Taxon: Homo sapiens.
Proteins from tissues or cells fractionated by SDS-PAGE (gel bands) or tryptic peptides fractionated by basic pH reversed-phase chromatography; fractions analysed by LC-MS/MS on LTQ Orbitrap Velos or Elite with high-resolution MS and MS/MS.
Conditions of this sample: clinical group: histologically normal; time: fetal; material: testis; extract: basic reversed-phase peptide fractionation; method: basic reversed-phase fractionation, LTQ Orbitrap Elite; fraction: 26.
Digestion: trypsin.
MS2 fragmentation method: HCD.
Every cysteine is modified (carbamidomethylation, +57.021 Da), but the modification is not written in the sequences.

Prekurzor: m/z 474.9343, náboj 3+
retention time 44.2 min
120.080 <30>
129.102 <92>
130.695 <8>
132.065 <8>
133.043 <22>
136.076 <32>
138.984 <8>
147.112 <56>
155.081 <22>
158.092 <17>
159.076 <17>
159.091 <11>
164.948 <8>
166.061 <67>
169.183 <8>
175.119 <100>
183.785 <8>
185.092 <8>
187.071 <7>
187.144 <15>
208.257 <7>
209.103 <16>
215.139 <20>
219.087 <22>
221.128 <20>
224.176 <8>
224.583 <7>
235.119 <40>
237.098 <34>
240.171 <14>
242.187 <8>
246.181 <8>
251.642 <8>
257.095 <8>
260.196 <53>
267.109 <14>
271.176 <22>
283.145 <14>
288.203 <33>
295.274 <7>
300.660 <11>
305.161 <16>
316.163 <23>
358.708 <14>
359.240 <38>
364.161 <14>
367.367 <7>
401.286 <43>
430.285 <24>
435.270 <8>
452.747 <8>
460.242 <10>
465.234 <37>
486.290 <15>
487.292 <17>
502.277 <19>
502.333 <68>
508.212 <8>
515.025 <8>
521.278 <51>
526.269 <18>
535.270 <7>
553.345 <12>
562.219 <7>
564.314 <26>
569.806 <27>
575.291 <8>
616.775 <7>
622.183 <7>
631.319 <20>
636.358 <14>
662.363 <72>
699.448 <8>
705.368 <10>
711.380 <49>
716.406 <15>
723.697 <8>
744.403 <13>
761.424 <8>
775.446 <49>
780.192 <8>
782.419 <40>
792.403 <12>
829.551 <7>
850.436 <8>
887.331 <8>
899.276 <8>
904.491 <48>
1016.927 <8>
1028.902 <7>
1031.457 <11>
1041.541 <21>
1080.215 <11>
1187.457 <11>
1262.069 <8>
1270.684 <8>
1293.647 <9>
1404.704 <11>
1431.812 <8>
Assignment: [+43.0058]-KLPHELCTLIR, 99%
Modified residues: carbamylation on the N-terminus; Monoisotopic mass: 1421.7813 Da; Precursor mass error: -0.2 ppm; Cleavages seen: 9 of 10; Source protein: Mitochondrial-processing peptidase subunit alpha (PMPCA, Q10713); Protein positions: 460-470; Protein's organism: Homo sapiens; Order taken from the database: K1-L2
Ion assignments: {"133.043": "immonium C(cam)", "158.092": "y1-NH3+", "175.119": "y1+", "251.642": "b4-NH3++", "271.176": "y2-NH3+", "288.203": "y2+", "316.163": "b5-NH3++", "364.161": "internal PHE", "401.286": "y3+", "452.747": "y7++", "502.277": "b4-NH3+", "502.333": "y4+", "521.278": "y8++", "569.806": "y9++", "631.319": "b5-NH3+", "662.363": "y5+", "744.403": "b6-NH3+", "761.424": "b6+", "775.446": "y6+", "904.491": "y7+", "1041.541": "y8+"}